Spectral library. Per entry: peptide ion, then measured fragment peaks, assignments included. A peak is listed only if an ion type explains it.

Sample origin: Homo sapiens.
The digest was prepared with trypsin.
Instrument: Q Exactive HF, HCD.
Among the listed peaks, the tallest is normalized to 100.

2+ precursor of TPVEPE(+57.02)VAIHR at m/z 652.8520
102.055;3% (imm E)
110.072;10% (imm H)
157.133;5% (internal-AI-CO)
169.134;8% (internal-PV-CO)
171.113;15% (a2)
175.119;15% (y1)
185.129;5% (internal-AI)
197.129;11% (internal-PV)
199.108;17% (b2)
201.124;4% (internal-VE-CO)
229.118;4% (internal-VE)
280.165;7% (b3-H2O)
298.176;18% (b3)
312.179;4% (y2)
326.172;12% (internal-PVE)
383.193;2% (internal-PE(+57.02)V)
399.226;5% (a4)
425.261;3% (y3)
427.220;23% (b4)
439.746;22% (y7²⁺)
495.265;8% (y8-H2O²⁺)
496.301;7% (y4)
595.369;5% (y5)
602.327;13% (y10²⁺)
781.437;4% (y6)
861.464;3% (y7-NH3)
878.484;100% (y7)
1007.528;32% (y8)
1106.596;15% (y9)
Match probability: 90%

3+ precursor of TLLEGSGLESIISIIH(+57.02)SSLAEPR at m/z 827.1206
175.119;15% (y1)
187.144;100% (a2)
199.181;9% (internal-LL-CO)
201.124;15% (internal-SI)
215.139;90% (b2)
227.175;7% (internal-LL)
243.135;27% (internal-LE)
272.172;49% (y2)
300.156;9% (internal-LEG)
328.224;13% (b3)
387.186;8% (internal-LEGS)
633.844;10% (y11²⁺)
672.365;15% (y6)
690.391;17% (y12²⁺)
759.404;28% (y7)
790.448;22% (y14²⁺)
854.968;27% (y15²⁺)
936.451;10% (y8-NH3)
940.017;19% (y17²⁺)
953.484;53% (y8)
983.528;11% (y18²⁺)
984.036;17% (y18²⁺ M+1)
1012.044;38% (y19²⁺)
1012.546;60% (y19²⁺ M+1)
1066.565;51% (y9)
1076.569;26% (y20²⁺)
1179.634;18% (y10)
1266.680;49% (y11)
1379.770;43% (y12)
1579.879;12% (y14)
Match probability: 90%